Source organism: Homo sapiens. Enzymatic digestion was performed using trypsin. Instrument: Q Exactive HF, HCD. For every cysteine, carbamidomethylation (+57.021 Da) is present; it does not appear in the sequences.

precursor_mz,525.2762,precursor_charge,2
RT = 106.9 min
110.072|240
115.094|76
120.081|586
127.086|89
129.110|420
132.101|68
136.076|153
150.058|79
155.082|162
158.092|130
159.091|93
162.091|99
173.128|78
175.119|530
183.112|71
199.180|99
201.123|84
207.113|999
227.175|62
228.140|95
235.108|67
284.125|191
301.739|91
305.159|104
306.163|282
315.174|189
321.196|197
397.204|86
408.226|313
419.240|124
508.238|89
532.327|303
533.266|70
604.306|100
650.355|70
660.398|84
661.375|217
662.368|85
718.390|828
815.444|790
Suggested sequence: SFPGELLMR
Confidence: firm
Precursor error: +0.3 ppm; Explained intensity: 68%; Cleavages seen: 7 of 8; Peptide ends: one end was not made by the enzyme
Matched peaks: {"207.11": "a2+", "718.39": "y6+", "815.44": "y7+", "120.08": "immonium F", "175.12": "y1+", "408.23": "y7++", "532.33": "y4+", "306.16": "y2+", "661.38": "y5+", "284.13": "int. PGE", "155.08": "int. PG", "158.09": "y1-NH3+", "419.24": "y3+", "199.18": "int. LL-CO", "127.09": "int. PG-CO", "235.11": "b2+", "227.18": "int. LL"}